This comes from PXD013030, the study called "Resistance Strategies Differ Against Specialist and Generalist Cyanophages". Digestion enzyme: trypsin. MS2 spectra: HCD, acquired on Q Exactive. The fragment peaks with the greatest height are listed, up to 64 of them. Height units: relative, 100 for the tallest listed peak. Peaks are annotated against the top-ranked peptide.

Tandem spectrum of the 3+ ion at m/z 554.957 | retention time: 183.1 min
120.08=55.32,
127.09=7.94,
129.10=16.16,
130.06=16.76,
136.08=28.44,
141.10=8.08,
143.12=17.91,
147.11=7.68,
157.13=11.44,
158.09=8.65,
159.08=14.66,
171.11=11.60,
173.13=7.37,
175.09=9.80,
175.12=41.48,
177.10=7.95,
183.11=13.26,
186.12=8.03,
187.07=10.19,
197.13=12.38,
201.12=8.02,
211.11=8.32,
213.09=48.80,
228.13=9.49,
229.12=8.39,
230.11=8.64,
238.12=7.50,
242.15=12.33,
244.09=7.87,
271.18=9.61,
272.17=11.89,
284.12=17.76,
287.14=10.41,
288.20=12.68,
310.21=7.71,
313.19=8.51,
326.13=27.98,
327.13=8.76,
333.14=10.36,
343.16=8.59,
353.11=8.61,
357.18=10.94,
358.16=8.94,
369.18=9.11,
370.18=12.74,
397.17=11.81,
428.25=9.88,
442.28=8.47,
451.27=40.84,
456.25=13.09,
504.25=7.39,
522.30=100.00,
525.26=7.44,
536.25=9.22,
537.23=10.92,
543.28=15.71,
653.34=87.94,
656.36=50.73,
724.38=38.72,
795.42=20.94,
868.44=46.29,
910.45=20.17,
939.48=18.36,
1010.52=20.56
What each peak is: y1 +R at 175.12 | y2 +L at 288.20 | y3 +Y at 451.27 | y4 +A at 522.30 | y5 +M at 653.34 | y6 +A at 724.38 | y7 +A at 795.42 | y8 +D at 910.45 | y9^2 +P at 504.25 | b1 +(+57.02)-K at 186.12 | b3 +LE at 428.25 | b4 +D at 543.28 | b5 +L at 656.36 | b7 +PD at 868.44 | b8 +A at 939.48 | b9 +A at 1010.52 | y1-17 at 158.09 | y2-17 at 271.18 | b2-18^2 at 141.10 | b4-18 at 525.26 | int. DA-28 at 159.08 | int. DA at 187.07 | int. DL-28 at 201.12 | int. PD at 213.09 | int. DL at 229.12 | int. PDA at 284.12 | int. LED at 358.16 | Y immonium at 136.08
Sequence: (+57.02)-KLEDLPDAAMAYLR 35%; or K(+57.02)LEDLPDAAMAYLR 25%; or KLE(+57.02)DLPDAAMAYLR 20%